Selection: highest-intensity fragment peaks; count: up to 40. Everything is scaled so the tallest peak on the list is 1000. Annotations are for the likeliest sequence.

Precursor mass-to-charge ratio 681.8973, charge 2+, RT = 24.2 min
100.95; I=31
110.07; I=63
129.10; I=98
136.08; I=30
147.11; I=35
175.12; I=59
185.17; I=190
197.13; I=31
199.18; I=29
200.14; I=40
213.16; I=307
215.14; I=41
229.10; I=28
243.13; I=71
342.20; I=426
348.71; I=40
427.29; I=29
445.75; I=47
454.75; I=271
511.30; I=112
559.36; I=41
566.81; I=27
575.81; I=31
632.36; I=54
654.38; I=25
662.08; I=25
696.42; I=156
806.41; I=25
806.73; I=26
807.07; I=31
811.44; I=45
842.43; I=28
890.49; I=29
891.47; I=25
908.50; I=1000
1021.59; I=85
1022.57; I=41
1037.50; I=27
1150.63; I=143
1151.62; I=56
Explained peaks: {"175.12": "y(1)", "559.36": "y(5)", "696.42": "y(6)", "348.71": "y(6)^2", "811.44": "y(7)", "908.50": "y(8)", "454.75": "y(8)^2", "1021.59": "y(9)", "511.30": "y(9)^2", "1150.63": "y(10)", "575.81": "y(10)^2", "632.36": "y(11)^2", "213.16": "b(2)", "342.20": "b(3)", "890.49": "y(8)-H2O", "891.47": "y(8)-NH3", "445.75": "y(8)-H2O^2", "566.81": "y(10)-H2O^2", "185.17": "a(2)", "215.14": "LE-CO internal", "243.13": "LE internal", "110.07": "imm(H)"}
Proposed peptide: VLEIPDHTVAIR (confidence 0.99)
Monoisotopic mass: 1361.7667 Da
Mass error: +9.8 ppm
Explained intensity: 84%
Bonds covered: 8 of 11
Measured neutral mass: 1361.780 Da
Order not fixed by the main ion series: T8-I11

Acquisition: Sample from Acididesulfobacillus acetoxydans. Sample conditions: strain: DSM 29876; material: cells; medium: anoxic basal medium with glycerol and yeast extract; time: mid-exponential phase; treatment: nitrate as electron acceptor (20 mM nitrate). Enzyme used for proteolysis: trypsin. Instrument: Orbitrap Exploris 480, HCD.